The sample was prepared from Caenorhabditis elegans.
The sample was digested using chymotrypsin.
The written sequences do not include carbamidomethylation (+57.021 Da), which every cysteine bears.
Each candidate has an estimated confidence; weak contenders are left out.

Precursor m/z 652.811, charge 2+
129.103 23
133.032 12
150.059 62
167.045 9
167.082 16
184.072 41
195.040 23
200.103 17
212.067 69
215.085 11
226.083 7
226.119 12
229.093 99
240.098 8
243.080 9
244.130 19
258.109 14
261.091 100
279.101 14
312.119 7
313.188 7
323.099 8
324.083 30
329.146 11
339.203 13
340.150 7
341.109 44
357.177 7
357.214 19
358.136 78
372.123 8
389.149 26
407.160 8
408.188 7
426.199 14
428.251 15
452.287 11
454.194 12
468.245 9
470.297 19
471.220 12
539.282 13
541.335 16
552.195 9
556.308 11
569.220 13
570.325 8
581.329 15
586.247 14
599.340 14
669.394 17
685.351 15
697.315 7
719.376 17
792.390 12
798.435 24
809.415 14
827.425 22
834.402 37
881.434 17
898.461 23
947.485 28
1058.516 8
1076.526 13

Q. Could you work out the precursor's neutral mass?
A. Applying (m/z − 1.00728) × 2 yields 1303.607 Da.

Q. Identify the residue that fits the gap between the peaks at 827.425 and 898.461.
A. Gap of 71.036 observed, consistent with residue mass 71.037 for alanine (A).

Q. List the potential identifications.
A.
1. NNELDKLAQEM, high

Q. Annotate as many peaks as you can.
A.
mz,ion
150.059,y1+
279.101,y2+
407.160,y3+
719.376,y6+
834.402,y7+
947.485,y8+
1076.526,y9+
229.093,b2+
358.136,b3+
471.220,b4+
586.247,b5+
827.425,b7+
898.461,b8+
261.091,y2-H2O+
389.149,y3-H2O+
1058.516,y9-H2O+
212.067,b2-NH3+
341.109,b3-NH3+
454.194,b4-NH3+
569.220,b5-NH3+
697.315,b6-NH3+
809.415,b7-H2O+
881.434,b8-NH3+
200.103,int AQ
240.098,int QE-H2O
244.130,int DK
258.109,int QE
313.188,int LAQ
329.146,int AQE
357.177,int NEL
357.214,int LDK
428.251,int DKLA
470.297,int LDKL